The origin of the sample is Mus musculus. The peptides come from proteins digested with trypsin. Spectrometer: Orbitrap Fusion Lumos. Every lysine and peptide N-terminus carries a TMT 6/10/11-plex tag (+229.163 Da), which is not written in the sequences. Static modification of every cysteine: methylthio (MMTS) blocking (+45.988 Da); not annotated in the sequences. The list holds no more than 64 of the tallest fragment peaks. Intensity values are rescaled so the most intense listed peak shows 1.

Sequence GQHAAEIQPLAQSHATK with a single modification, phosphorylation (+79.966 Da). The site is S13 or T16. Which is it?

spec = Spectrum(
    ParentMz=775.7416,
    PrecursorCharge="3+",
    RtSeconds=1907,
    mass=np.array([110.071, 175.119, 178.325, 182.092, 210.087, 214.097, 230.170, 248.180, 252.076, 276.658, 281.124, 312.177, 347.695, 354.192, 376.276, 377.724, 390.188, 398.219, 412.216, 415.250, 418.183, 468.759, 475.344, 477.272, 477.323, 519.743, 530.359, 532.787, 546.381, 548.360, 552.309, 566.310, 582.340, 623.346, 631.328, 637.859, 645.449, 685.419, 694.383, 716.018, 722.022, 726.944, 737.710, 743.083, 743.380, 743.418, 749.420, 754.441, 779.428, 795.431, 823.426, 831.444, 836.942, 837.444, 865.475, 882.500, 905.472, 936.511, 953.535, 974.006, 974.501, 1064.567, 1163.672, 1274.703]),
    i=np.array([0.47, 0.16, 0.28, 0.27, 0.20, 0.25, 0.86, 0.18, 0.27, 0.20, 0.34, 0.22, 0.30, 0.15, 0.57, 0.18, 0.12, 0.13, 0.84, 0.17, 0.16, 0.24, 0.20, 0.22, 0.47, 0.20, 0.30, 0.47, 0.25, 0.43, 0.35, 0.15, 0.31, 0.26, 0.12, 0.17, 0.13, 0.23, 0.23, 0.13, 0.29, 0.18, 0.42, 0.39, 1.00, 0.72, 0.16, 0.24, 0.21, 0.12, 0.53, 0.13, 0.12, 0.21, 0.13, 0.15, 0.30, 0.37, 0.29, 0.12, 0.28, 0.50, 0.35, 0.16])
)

The ion evidence from y2 at 477.323, y3 at 548.360 and y4 at 685.419 matches a modified S13 and not a modification on T16. The position is S13, as in GQHAAEIQPLAQS[Phospho]HATK.

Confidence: very high, 99%
What each peak is:
  110.07 imm. H
  230.17 tag ion
  276.66 b3++
  312.18 b4++
  347.70 b5++
  376.28 y1
  377.72 y5-H3PO4++
  398.22 b2-NH3
  412.22 b6++
  415.25 b2
  468.76 b7++
  477.27 y7-H3PO4++
  477.32 y2
  532.79 b8++
  548.36 y3
  552.31 b3
  582.34 y9-H3PO4++
  623.35 b4
  631.33 y9++
  637.86 b10++
  685.42 y4
  694.38 b5
  743.08 prec-H3PO4+++
  743.38 y11-NH3++
  743.42 prec-H3PO4+++ iso1
  754.44 y5-H3PO4
  795.43 a6
  823.43 b6
  882.50 y6-H3PO4
  936.51 b7
  953.54 y7-H3PO4
  1064.57 b8
  1163.67 y9-H3PO4
  1274.70 b10